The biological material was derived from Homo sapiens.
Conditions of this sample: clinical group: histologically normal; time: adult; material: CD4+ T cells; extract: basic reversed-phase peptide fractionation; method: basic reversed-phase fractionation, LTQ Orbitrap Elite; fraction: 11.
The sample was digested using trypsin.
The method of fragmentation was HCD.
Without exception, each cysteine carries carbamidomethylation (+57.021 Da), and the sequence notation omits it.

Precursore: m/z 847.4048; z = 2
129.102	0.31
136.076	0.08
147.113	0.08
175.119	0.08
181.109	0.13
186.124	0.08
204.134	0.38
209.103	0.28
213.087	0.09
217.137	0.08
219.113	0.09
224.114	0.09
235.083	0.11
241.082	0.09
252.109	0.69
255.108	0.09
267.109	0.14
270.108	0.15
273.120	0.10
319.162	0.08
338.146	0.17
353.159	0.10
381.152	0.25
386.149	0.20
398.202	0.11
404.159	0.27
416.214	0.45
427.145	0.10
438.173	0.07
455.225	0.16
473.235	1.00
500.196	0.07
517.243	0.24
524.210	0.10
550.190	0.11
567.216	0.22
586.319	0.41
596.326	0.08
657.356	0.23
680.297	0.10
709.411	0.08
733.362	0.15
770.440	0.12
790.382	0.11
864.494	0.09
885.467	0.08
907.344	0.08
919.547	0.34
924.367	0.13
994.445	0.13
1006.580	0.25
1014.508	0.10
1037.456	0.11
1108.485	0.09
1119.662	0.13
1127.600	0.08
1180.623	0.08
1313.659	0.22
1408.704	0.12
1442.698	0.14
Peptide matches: {"[Carbamyl]-AHEGEIEDLALGPDGK": "99%"}
Modified residues: carbamylation on the N-terminus | Formula: C71H112N20O28 | Calculated monoisotopic mass: 1692.7955 Da | Precursor error: -0.3 ppm | Intensity explained: 62% | Cleavages seen: 15 of 15 | Protein: Guanine nucleotide-exchange factor SEC12 (PREB, Q9HCU5) | Order not fixed by the main ion series: none
Assigned peaks:
m/z 129.102: y1-H2O
m/z 147.113: y1
m/z 186.124: y2-H2O
m/z 204.134: y2
m/z 213.087: int. PD
m/z 224.114: a2
m/z 252.109: b2
m/z 267.109: int. HE
m/z 270.108: int. GPD
m/z 319.162: y3
m/z 353.159: a3
m/z 381.152: b3
m/z 398.202: y4-H2O
m/z 416.214: y4
m/z 438.173: b4
m/z 455.225: y5-H2O
m/z 473.235: y5
m/z 567.216: b5
m/z 586.319: y6
m/z 657.356: y7
m/z 680.297: b6
m/z 770.440: y8
m/z 790.382: y15++
m/z 885.467: y9
m/z 924.367: b8
m/z 1014.508: y10
m/z 1037.456: b9
m/z 1108.485: b10
m/z 1127.600: y11
m/z 1313.659: y13
m/z 1442.698: y14